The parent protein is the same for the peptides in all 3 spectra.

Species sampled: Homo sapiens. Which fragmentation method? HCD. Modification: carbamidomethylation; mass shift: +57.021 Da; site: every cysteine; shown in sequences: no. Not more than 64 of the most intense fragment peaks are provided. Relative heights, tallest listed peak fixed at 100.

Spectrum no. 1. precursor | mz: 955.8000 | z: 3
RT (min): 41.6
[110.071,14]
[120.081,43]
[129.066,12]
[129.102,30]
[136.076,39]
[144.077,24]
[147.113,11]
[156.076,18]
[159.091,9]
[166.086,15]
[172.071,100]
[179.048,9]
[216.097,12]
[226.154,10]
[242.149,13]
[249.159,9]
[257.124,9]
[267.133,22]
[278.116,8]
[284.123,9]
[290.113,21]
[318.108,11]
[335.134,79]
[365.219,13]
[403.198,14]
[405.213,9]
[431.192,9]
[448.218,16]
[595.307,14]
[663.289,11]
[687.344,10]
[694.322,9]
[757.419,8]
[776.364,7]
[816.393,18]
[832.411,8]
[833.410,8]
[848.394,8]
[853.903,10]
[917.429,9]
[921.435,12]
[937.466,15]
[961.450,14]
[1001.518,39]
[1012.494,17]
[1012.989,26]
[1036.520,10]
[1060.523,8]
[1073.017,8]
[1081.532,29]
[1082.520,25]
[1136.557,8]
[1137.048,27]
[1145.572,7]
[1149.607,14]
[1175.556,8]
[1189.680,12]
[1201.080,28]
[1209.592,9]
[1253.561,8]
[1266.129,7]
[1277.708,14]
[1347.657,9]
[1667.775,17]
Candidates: {"[Carbamyl]-QYLQQCPFEDHVKLVNEVTEFAK": "secure"}
Peak annotations:
[110.071,14] "imm. H"
[120.081,43] "imm. F"
[129.066,12] "unassigned"
[129.102,30] "y1-18"
[136.076,39] "imm. Y"
[144.077,24] "a1"
[147.113,11] "y1"
[156.076,18] "unassigned"
[159.091,9] "unassigned"
[166.086,15] "unassigned"
[172.071,100] "b1"
[179.048,9] "unassigned"
[216.097,12] "unassigned"
[226.154,10] "unassigned"
[242.149,13] "internal LQ"
[249.159,9] "unassigned"
[257.124,9] "internal QQ"
[267.133,22] "unassigned"
[278.116,8] "unassigned"
[284.123,9] "unassigned"
[290.113,21] "unassigned"
[318.108,11] "b2-17"
[335.134,79] "b2"
[365.219,13] "y3"
[403.198,14] "unassigned"
[405.213,9] "internal YLQ"
[431.192,9] "b3-17"
[448.218,16] "b3"
[595.307,14] "y5"
[663.289,11] "unassigned"
[687.344,10] "unassigned"
[694.322,9] "unassigned"
[757.419,8] "y13(2+)"
[776.364,7] "unassigned"
[816.393,18] "unassigned"
[832.411,8] "unassigned"
[833.410,8] "unassigned"
[848.394,8] "unassigned"
[853.903,10] "unassigned"
[917.429,9] "unassigned"
[921.435,12] "unassigned"
[937.466,15] "y8"
[961.450,14] "unassigned"
[1001.518,39] "y17(2+)"
[1012.494,17] "unassigned"
[1012.989,26] "b16-18(2+)"
[1036.520,10] "y9"
[1060.523,8] "unassigned"
[1073.017,8] "y18-17(2+)"
[1081.532,29] "y18(2+)"
[1082.520,25] "unassigned"
[1136.557,8] "y19-18(2+)"
[1137.048,27] "y19-17(2+)"
[1145.572,7] "y19(2+)"
[1149.607,14] "y10"
[1175.556,8] "unassigned"
[1189.680,12] "unassigned"
[1201.080,28] "y20-17(2+)"
[1209.592,9] "y20(2+)"
[1253.561,8] "unassigned"
[1266.129,7] "y21(2+)"
[1277.708,14] "y11"
[1347.657,9] "y22(2+)"
[1667.775,17] "unassigned"

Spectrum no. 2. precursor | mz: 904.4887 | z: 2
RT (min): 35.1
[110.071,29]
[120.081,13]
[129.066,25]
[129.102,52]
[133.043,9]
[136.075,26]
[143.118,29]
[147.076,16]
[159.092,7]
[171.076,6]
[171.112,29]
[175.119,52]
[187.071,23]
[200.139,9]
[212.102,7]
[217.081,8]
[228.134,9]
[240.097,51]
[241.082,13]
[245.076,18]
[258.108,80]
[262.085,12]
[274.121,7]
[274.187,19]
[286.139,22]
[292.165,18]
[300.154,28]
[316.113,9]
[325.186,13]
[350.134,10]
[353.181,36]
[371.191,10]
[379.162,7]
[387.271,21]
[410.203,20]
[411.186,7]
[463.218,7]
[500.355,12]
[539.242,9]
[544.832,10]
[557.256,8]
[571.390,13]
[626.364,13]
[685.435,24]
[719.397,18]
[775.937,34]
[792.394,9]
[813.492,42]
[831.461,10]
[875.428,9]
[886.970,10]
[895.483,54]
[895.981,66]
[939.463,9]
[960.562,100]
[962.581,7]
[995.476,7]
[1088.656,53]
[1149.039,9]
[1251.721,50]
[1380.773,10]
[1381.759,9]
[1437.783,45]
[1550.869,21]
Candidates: {"EQLGEYKFQNALLVR": "secure"}
Peak annotations:
[110.071,29] "unassigned"
[120.081,13] "imm. F"
[129.066,25] "unassigned"
[129.102,52] "unassigned"
[133.043,9] "unassigned"
[136.075,26] "imm. Y"
[143.118,29] "internal LG-28"
[147.076,16] "unassigned"
[159.092,7] "unassigned"
[171.076,6] "unassigned"
[171.112,29] "internal LG"
[175.119,52] "y1"
[187.071,23] "internal GE"
[200.139,9] "unassigned"
[212.102,7] "unassigned"
[217.081,8] "unassigned"
[228.134,9] "unassigned"
[240.097,51] "b2-18"
[241.082,13] "b2-17"
[245.076,18] "unassigned"
[258.108,80] "b2"
[262.085,12] "unassigned"
[274.121,7] "unassigned"
[274.187,19] "y2"
[286.139,22] "unassigned"
[292.165,18] "internal YK"
[300.154,28] "internal LGE"
[316.113,9] "unassigned"
[325.186,13] "unassigned"
[350.134,10] "internal GEY"
[353.181,36] "b3-18"
[371.191,10] "b3"
[379.162,7] "unassigned"
[387.271,21] "y3"
[410.203,20] "b4-18"
[411.186,7] "b4-17"
[463.218,7] "internal LGEY"
[500.355,12] "y4"
[539.242,9] "b5-18"
[544.832,10] "y9(2+)"
[557.256,8] "b5"
[571.390,13] "y5"
[626.364,13] "y10(2+)"
[685.435,24] "y6"
[719.397,18] "y12(2+)"
[775.937,34] "y13(2+)"
[792.394,9] "unassigned"
[813.492,42] "y7"
[831.461,10] "y14-17(2+)"
[875.428,9] "unassigned"
[886.970,10] "unassigned"
[895.483,54] "parent-18(2+)"
[895.981,66] "parent-17(2+)"
[939.463,9] "unassigned"
[960.562,100] "y8"
[962.581,7] "unassigned"
[995.476,7] "b8"
[1088.656,53] "y9"
[1149.039,9] "unassigned"
[1251.721,50] "y10"
[1380.773,10] "y11"
[1381.759,9] "unassigned"
[1437.783,45] "y12"
[1550.869,21] "y13"

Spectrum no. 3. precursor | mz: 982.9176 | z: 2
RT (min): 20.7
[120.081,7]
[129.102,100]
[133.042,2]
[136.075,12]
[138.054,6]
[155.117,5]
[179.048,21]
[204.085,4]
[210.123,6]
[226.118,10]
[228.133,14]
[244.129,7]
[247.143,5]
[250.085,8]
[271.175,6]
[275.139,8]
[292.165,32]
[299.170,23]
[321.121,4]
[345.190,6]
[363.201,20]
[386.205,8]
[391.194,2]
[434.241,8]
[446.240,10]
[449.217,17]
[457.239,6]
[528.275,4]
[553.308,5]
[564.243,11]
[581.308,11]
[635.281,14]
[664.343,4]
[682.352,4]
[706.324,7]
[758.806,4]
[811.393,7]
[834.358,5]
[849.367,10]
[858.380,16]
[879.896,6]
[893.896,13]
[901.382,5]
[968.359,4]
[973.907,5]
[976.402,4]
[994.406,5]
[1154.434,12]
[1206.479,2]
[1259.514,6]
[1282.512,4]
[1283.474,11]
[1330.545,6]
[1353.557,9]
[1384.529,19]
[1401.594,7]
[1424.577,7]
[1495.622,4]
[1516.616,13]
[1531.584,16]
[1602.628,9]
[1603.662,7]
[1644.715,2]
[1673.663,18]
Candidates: {"YKAAFTECCQAADKAAC": "secure"}
Peak annotations:
[120.081,7] "imm. F"
[129.102,100] "unassigned"
[133.042,2] "imm. C(cam)"
[136.075,12] "imm. Y"
[138.054,6] "unassigned"
[155.117,5] "unassigned"
[179.048,21] "y1"
[204.085,4] "unassigned"
[210.123,6] "unassigned"
[226.118,10] "unassigned"
[228.133,14] "unassigned"
[244.129,7] "internal DK"
[247.143,5] "unassigned"
[250.085,8] "y2"
[271.175,6] "internal KAA"
[275.139,8] "b2-17"
[292.165,32] "b2"
[299.170,23] "unassigned"
[321.121,4] "y3"
[345.190,6] "b3-18"
[363.201,20] "b3"
[386.205,8] "internal AADK"
[391.194,2] "internal AAFT"
[434.241,8] "b4"
[446.240,10] "unassigned"
[449.217,17] "y4"
[457.239,6] "unassigned"
[528.275,4] "unassigned"
[553.308,5] "a5"
[564.243,11] "y5"
[581.308,11] "b5"
[635.281,14] "y6"
[664.343,4] "b6-18"
[682.352,4] "b6"
[706.324,7] "y7"
[758.806,4] "b13(2+)"
[811.393,7] "b7"
[834.358,5] "unassigned"
[849.367,10] "b15-18(2+)"
[858.380,16] "b15(2+)"
[879.896,6] "unassigned"
[893.896,13] "b16(2+)"
[901.382,5] "y16(2+)"
[968.359,4] "unassigned"
[973.907,5] "parent-18(2+)"
[976.402,4] "y9-18"
[994.406,5] "y9"
[1154.434,12] "y10"
[1206.479,2] "unassigned"
[1259.514,6] "b10"
[1282.512,4] "unassigned"
[1283.474,11] "y11"
[1330.545,6] "b11"
[1353.557,9] "unassigned"
[1384.529,19] "y12"
[1401.594,7] "b12"
[1424.577,7] "unassigned"
[1495.622,4] "unassigned"
[1516.616,13] "b13"
[1531.584,16] "y13"
[1602.628,9] "y14"
[1603.662,7] "unassigned"
[1644.715,2] "b14"
[1673.663,18] "y15"

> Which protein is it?
Albumin (ALB, P02768).

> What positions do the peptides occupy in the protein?
QYLQQCPFEDHVKLVNEVTEFAK (53-75), YKAAFTECCQAADKAAC (185-201), EQLGEYKFQNALLVR (420-434).

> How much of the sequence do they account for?
Covered: 55 of 609 residues = 9%.